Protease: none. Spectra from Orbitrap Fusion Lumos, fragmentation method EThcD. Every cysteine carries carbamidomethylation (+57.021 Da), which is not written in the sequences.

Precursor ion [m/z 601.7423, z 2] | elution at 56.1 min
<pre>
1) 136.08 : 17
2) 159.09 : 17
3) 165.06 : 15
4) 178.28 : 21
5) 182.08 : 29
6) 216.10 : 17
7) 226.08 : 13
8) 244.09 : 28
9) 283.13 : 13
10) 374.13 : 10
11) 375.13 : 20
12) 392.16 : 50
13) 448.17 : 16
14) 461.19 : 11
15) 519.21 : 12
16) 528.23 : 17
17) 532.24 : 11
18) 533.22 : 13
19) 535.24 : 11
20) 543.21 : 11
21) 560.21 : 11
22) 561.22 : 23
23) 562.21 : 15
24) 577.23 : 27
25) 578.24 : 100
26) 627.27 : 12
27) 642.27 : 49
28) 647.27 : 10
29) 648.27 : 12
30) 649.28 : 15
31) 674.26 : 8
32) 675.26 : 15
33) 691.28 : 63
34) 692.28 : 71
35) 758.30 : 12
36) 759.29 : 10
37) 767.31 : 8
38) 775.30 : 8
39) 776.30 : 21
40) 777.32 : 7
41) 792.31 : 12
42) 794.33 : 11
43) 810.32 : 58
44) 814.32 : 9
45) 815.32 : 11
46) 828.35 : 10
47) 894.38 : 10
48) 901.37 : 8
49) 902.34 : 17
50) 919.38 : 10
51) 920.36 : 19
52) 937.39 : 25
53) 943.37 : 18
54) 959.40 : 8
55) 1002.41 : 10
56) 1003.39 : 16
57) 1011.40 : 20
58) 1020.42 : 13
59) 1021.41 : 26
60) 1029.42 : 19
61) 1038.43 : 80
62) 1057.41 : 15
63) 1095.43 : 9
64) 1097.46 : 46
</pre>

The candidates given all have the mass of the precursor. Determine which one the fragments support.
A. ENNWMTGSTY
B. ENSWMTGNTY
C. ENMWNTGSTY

C
In terms of matched b, y, c and z ions, the counts are 14 for A, 10 for B and 19 for C.

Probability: 0.99
Annotation:
182.08 → y1
283.13 → y2
528.23 → y5
642.27 → y6
828.35 → y7
959.40 → y8
943.37 → z8
244.09 → b2
375.13 → b3
561.22 → b4
675.26 → b5
776.30 → b6
920.36 → b8
1021.41 → b9
392.16 → c3
578.24 → c4
692.28 → c5
937.39 → c8
1038.43 → c9
627.27 → z6+H
226.08 → b2-H2O
543.21 → b4-H2O
758.30 → b6-H2O
759.29 → b6-NH3
815.32 → b7-H2O
902.34 → b8-H2O
1003.39 → b9-H2O
577.23 → c4-H
691.28 → c5-H
216.10 → a2
533.22 → a4
136.08 → Y immonium
159.09 → W immonium